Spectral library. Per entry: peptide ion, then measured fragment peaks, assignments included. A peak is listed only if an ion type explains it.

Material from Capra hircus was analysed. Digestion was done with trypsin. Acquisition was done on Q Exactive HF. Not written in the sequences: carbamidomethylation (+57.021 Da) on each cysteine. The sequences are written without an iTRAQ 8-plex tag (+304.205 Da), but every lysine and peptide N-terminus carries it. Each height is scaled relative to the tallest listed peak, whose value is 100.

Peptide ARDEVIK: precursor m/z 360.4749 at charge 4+
102.06 3 "imm E"
112.09 1 "imm R-NH3"
266.68 4 "b2++"
324.19 50 "b3++"
376.24 5 "b1"
388.71 100 "b4++"
438.25 8 "b5++"
451.31 23 "y1"
515.32 2 "b2-NH3"
564.40 2 "y2"
630.34 4 "b3-NH3"
647.38 1 "b3"
748.42 4 "a4"
759.39 3 "b4-NH3"
776.41 6 "b4"
875.49 3 "b5"
Est. probability: 99%